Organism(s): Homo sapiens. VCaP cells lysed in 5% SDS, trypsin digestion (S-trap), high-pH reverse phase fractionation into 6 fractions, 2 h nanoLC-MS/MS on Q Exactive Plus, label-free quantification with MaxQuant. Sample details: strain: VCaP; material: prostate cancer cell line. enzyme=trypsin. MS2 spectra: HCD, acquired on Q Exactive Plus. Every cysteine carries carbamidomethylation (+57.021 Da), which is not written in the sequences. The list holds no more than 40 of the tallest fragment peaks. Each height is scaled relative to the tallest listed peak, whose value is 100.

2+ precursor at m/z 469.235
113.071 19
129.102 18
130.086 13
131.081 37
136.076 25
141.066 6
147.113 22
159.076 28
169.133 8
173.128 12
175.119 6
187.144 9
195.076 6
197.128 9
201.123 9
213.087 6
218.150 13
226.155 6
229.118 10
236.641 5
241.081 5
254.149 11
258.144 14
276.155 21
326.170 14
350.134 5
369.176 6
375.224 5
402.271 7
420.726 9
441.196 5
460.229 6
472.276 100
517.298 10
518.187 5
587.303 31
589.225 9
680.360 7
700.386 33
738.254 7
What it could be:
1. QEYDALAK: 99%
PTMs: none | Elemental formula: C41H64N10O15 | Calculated monoisotopic mass: 936.4553 Da | Bond coverage: 5 of 7 | Source protein: THO complex subunit 7 (THOC7, Q6I9Y2) | Protein positions: 117-124 | Observed mass: 936.455 Da
Ion assignments: 147.113 [y1]; 218.150 [y2]; 402.271 [y4]; 517.298 [y5]; 680.360 [y6]; 129.102 [y1-H2O]; 130.086 [y1-NH3]; 201.123 [y2-NH3]; 241.081 [b2-NH3]; 518.187 [b4-H2O]; 589.225 [b5-H2O]; 460.229 [prec-H2O++]; 350.134 [int. YDA]; 136.076 [immonium Y]